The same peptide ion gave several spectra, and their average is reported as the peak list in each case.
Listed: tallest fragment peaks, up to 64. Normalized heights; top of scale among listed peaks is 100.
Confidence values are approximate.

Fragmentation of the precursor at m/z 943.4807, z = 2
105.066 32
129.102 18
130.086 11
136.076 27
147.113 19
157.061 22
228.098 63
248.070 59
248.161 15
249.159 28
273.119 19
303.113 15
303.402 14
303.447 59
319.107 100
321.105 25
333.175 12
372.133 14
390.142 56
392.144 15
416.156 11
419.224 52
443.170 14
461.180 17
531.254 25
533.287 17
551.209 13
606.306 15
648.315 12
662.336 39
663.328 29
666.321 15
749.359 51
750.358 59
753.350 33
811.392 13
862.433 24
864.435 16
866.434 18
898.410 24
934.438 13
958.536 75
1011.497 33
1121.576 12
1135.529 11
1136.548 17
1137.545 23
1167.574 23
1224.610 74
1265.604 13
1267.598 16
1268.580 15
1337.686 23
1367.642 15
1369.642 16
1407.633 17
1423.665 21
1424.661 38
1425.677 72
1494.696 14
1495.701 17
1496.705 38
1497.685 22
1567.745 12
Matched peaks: 129.102 (y1-H2O+), 130.086 (y1-NH3+), 136.076 (immonium Y), 147.113 (y1+), 249.159 (a2+), 273.119 (int. GSGA), 333.175 (y3+), 531.254 (b6-H2O+), 533.287 (y5+), 648.315 (y6+), 662.336 (b7+), 663.328 (b7+ isotope), 811.392 (y7+), 898.410 (y8+), 1011.497 (y9+), 1167.574 (y11+), 1224.610 (y12+), 1337.686 (y13+)
Assignment: LYGSGALGGVISYDTVDAK 0.99
Elemental formula: C84H132N20O29 | Explained intensity: 25% | Backbone bonds with an ion: 10 of 18 | Stretches of unproven order: L1-A6, G9-V10, T15-V16, D17-A18

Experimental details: The sample analysed here came from Escherichia coli. Acquired with HCD fragmentation.